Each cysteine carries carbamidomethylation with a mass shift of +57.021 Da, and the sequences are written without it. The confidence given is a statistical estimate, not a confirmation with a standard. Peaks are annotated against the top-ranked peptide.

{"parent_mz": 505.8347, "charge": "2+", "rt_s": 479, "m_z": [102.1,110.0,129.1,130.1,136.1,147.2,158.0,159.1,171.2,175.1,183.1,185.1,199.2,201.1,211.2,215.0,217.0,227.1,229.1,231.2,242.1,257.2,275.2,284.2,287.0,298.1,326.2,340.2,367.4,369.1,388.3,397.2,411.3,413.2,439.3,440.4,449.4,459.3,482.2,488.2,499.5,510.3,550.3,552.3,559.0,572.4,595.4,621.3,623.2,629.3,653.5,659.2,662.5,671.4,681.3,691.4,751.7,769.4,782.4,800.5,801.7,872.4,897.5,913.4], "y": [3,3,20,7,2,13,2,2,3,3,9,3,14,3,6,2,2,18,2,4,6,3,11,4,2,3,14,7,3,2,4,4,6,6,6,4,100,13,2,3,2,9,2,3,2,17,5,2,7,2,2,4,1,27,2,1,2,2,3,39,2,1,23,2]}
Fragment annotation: 129.1: y1-H2O; 147.2: y1; 183.1: a2; 211.2: b2; 257.2: y2-H2O; 275.2: y2; 340.2: b3; 388.3: y3; 411.3: a4; 439.3: b4; 449.4: y8^2; 459.3: y4; 552.3: b5; 572.4: y5; 595.4: a6; 623.2: b6; 653.5: y6-H2O; 671.4: y6; 782.4: y7-H2O; 800.5: y7; 801.7: y7 iso1; 897.5: y8
Peptide: LPEVIALKK
Reliability: very high, 99%
Formula: C48H87N11O12
Cleavages seen: 8 of 8
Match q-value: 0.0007
Measured neutral mass: 1009.655 Da

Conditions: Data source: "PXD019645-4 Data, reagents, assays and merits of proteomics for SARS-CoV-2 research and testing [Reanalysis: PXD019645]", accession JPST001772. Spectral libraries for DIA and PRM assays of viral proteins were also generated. Cell lysates digested, fractionated, analysed by LC-MS/MS on an Orbitrap Fusion Lumos. Digestion enzyme: trypsin. The peptides were measured on Orbitrap Fusion Lumos. Expect fragment mass errors of up to 0.5 m/z.